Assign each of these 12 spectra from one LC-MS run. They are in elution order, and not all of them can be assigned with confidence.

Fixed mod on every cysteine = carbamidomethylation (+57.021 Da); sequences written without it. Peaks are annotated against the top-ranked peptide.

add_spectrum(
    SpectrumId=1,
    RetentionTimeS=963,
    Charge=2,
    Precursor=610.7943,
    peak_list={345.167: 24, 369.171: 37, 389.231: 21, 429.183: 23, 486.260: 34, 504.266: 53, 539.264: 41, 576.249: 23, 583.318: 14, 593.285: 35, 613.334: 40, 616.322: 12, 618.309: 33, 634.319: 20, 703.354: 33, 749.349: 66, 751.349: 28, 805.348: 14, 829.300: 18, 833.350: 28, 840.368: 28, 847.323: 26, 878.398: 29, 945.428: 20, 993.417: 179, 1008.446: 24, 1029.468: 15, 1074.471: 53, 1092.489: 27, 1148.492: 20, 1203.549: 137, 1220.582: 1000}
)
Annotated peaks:
p	1220.582
y8	993.417
y6	749.349
y4	504.266
b9	1074.471
y4-H2O	486.260
y5	618.309
y7	878.398
y9	1092.489
b8	945.428
Top candidate: KVDEMNDIEK (0.99)
Precursor error: -1.2 ppm | Bond coverage: 8 of 9 | Cleavage: one end was not made by the enzyme

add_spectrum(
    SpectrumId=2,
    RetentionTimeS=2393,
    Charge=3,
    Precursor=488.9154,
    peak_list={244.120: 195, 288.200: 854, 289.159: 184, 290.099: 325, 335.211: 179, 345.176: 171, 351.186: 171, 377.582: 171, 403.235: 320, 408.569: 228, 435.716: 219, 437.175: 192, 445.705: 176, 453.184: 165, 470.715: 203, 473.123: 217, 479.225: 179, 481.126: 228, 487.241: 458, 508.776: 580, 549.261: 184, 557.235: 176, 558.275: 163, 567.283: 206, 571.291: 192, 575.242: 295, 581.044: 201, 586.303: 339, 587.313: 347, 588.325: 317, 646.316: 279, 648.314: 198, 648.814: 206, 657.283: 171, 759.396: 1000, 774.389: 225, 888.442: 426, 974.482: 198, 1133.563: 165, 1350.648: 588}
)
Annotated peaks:
y6	759.396
y2	288.200
y8^2+	508.776
y7	888.442
y3	403.235
y5	646.316
y7-H2O^2+	435.716
Top candidate: LGYDKQ[Deamidated]LNEDLR (0.99)
Precursor error: -0.9 ppm | Bond coverage: 6 of 11 | Species: Flavobacterium johnsoniae

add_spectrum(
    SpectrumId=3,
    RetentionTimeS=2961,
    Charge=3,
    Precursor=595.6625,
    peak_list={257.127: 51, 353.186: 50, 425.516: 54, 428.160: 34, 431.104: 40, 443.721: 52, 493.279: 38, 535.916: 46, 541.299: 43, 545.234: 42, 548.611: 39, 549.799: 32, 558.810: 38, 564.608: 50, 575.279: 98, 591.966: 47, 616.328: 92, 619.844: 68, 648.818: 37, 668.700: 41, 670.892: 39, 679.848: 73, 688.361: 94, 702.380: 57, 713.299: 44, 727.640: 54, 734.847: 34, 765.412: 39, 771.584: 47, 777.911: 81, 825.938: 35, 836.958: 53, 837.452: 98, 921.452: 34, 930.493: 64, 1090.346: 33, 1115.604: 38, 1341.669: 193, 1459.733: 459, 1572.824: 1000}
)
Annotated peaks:
y14	1572.824
y13	1459.733
y12-NH3	1341.669
y5	575.279
y6	688.361
y14-H2O^2+	777.911
y12^2+	679.848
y8	930.493
y10	1115.604
y10-NH3^2+	549.799
Top candidate: LVITQN[Deamidated]GKEILNQDAK (0.85)
Precursor error: -1.3 ppm | Bond coverage: 7 of 15 | Species: Flavobacterium johnsoniae

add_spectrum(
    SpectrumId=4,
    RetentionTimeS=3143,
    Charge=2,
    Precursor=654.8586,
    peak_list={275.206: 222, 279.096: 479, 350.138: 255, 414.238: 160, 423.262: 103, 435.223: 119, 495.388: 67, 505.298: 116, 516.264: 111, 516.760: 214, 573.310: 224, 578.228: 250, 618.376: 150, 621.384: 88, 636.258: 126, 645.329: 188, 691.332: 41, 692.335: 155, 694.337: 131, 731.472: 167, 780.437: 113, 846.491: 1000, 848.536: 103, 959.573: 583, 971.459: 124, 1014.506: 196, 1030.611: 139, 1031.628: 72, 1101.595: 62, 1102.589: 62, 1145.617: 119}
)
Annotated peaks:
y7	846.491
y8	959.573
b2	279.096
b3	350.138
y2	275.206
y6	731.472
y5	618.376
y9	1030.611
y4	505.298
b6	691.332
Top candidate: YDAIDIIETKK (0.99)
Precursor error: +4.1 ppm | Bond coverage: 7 of 10 | Species: Flavobacterium johnsoniae | Cleavage: one end was not made by the enzyme

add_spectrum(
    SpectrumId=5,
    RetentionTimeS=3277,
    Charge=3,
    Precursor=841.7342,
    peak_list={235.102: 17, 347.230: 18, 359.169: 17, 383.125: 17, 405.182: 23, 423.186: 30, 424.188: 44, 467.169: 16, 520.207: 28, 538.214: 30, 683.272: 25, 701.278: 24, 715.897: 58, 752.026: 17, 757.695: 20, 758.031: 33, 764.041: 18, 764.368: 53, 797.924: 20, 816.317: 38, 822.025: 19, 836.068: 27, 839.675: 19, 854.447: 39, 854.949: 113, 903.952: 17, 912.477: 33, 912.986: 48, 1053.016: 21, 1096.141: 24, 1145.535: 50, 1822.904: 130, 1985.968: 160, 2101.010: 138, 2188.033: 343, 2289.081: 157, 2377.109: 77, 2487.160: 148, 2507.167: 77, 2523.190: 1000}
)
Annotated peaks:
p	2523.190
y21	2188.033
y19	1985.968
y22	2289.081
y20	2101.010
y18	1822.904
b23	2377.109
y14^2+	715.897
y17^2+	854.447
b7	816.317
b5	538.214
b4	423.186
b5-H2O	520.207
p-NH3^3+	836.068
b6-H2O	683.272
b6	701.278
b4-H2O	405.182
y3	347.230
Top candidate: FSTSDYDGGYSAQGLRPGGPYTVK (0.90)
Precursor error: +3.7 ppm | Bond coverage: 9 of 23 | Species: Flavobacterium johnsoniae | Cleavage: one end was not made by the enzyme

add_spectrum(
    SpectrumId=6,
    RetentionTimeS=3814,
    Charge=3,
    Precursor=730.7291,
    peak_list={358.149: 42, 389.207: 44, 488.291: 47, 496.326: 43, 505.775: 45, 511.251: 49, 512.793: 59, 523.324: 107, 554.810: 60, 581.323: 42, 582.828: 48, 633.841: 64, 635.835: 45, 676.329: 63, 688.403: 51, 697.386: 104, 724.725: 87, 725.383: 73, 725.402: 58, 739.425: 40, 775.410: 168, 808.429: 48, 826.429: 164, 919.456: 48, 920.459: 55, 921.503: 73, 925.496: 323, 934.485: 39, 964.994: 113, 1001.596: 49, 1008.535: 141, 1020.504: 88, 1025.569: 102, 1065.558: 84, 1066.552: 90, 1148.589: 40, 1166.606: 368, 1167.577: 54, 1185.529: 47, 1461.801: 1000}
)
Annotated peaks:
y11	1166.606
b10	925.496
b9	826.429
y9	1008.535
b6	523.324
b8	697.386
y10 isotope	1066.552
p-H2O^3+	724.725
y10	1065.558
y8	921.503
PDKSTF internal	676.329
y5	581.323
y11-H2O	1148.589
Top candidate: GLGIT[Dehydrated]VSSEVVTGSPDKSTFVK (0.10); alternatively GLGITVS[Dehydrated]SEVVTGSPDKSTFVK (0.10); alternatively GLGITVSS[Dehydrated]EVVTGSPDKSTFVK (0.10); alternatively GLGITVSSE[Dehydrated]VVTGSPDKSTFVK (0.05)
Positional isomers that this scan does not fully resolve.

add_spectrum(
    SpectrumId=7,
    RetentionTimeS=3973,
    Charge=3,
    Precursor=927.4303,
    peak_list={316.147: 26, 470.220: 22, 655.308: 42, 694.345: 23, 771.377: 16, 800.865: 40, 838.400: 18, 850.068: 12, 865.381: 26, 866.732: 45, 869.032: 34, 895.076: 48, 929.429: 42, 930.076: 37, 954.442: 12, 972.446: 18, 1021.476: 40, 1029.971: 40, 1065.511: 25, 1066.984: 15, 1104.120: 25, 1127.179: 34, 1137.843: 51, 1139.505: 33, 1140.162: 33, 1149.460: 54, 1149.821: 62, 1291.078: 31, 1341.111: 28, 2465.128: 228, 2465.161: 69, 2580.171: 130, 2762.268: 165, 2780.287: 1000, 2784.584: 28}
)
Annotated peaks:
p	2780.287
y23	2465.128
y24	2580.171
y11^2+	655.308
y14^2+	800.865
y18^2+	1021.476
y25^2+	1341.111
b3	316.147
b11	1065.511
y6	694.345
b5	470.220
b9	838.400
Top candidate: VTDPGAT[Dehydrated]DVNLDGFSSVYEHPEYSAK (0.25); alternatively VTDPGATD[Dehydrated]VNLDGFSSVYEHPEYSAK (0.10)
Positional isomers that this scan does not fully resolve.

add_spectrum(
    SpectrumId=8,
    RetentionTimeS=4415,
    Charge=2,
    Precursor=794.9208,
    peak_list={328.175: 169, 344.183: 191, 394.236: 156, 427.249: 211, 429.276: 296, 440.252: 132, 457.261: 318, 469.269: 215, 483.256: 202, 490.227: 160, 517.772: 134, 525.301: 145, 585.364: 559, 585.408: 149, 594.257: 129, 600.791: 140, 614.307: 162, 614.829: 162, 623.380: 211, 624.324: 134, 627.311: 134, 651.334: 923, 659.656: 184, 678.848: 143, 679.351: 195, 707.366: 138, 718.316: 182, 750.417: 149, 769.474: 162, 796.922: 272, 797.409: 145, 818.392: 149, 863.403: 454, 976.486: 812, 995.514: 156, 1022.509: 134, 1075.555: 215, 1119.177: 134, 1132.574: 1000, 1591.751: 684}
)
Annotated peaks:
y10	1132.574
y8	976.486
y7	863.403
y9	1075.555
y12-H2O^2+ isotope	679.351
b3	344.183
y12-H2O^2+	678.848
Top candidate: LTEIGVLTEELDEK (0.90)
Precursor error: +1.7 ppm | Bond coverage: 5 of 13 | Species: Flavobacterium johnsoniae | Cleavage: one end was not made by the enzyme

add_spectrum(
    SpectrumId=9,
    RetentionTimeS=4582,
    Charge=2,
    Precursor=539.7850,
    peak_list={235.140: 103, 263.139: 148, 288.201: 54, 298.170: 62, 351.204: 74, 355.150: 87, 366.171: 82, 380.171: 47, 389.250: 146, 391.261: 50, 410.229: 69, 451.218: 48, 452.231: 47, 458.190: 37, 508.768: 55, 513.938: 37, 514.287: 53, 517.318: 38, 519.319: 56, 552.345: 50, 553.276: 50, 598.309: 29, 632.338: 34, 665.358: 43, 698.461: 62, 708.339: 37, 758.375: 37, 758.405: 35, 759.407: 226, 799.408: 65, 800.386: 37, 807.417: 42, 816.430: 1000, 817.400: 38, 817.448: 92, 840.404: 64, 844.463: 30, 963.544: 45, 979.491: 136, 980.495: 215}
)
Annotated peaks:
y7	816.430
y6	759.407
b2	263.139
y3	389.250
y8	979.491
a2	235.140
y7-NH3	799.408
y2	288.201
Top candidate: VYGQNQTIR (0.99)
Precursor error: -1.2 ppm | Bond coverage: 5 of 8 | Cleavage: one end was not made by the enzyme

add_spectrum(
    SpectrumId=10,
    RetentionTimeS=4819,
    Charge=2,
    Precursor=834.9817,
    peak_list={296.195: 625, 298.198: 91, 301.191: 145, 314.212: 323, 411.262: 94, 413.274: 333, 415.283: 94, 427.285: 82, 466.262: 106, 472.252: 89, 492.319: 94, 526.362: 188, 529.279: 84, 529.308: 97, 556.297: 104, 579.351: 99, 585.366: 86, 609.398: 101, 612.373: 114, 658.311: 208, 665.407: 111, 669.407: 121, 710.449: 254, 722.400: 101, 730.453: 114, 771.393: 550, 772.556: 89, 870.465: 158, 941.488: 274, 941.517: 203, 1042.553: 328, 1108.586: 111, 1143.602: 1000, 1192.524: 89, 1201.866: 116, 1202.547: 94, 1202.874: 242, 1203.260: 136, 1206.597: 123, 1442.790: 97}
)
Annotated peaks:
y11	1143.602
b3-H2O	296.195
y7	771.393
LSLV internal	413.274
y10	1042.553
b3	314.212
b7-H2O	710.449
y6	658.311
y9	941.517
b5	526.362
y8	870.465
b6-H2O	609.398
y14	1442.790
y4	472.252
y5	529.279
b4	427.285
Top candidate: ILSLVTTAVIEGLS[Dehydrated]DR (0.50); alternatively ILSLVTTAVIEGLSD[Dehydrated]R (0.35)
Positional isomers that this scan does not fully resolve.
Species: Flavobacterium johnsoniae

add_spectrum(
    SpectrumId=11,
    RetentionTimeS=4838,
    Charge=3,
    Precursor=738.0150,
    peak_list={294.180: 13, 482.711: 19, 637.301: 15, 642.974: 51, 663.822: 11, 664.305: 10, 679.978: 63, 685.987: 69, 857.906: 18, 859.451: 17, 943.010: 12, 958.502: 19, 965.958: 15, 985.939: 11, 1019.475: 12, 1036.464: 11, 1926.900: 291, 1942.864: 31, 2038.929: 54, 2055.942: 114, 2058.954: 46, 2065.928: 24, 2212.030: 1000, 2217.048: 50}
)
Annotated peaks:
p	2212.030
y16	1926.900
y17	2055.942
y17^3+	685.987
y17-NH3	2038.929
y16^3+	642.974
b18	2065.928
y8	958.502
y7	859.451
y2	294.180
y17-H2O^2+	1019.475
Top candidate: GVEPDLLSNYQVYTGMIFK plus a calcium ion in place of two protons (+37.947 Da), site not determined (0.40)

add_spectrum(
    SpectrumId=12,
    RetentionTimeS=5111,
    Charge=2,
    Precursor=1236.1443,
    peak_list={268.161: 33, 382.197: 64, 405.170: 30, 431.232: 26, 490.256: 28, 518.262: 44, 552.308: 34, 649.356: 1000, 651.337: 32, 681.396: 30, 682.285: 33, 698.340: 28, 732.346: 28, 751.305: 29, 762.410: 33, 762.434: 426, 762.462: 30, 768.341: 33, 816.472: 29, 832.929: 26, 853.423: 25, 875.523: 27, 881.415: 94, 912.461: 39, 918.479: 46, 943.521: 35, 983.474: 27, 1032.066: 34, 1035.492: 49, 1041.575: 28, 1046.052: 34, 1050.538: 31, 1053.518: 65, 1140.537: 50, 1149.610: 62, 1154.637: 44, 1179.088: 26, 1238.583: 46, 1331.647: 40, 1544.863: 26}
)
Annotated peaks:
y6	649.356
y7	762.434
b7	881.415
b9	1053.518
y3	382.197
b10	1140.537
b9-H2O	1035.492
PGIYS internal	518.262
y5	552.308
b6	768.341
b6-NH3	751.305
y8	875.523
PGIY internal	431.232
a7	853.423
Top candidate: NTYFNQITASTQGGLIIPGIYSL (0.90)
Precursor error: -0.1 ppm | Bond coverage: 9 of 22 | Species: Flavobacterium johnsoniae | Cleavage: one end was not made by the enzyme

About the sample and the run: This one is from Flavobacterium johnsoniae. Experimental condition: medium: CYE medium. The proteins were cleaved with trypsin. Analysis was carried out on timsTOF Pro.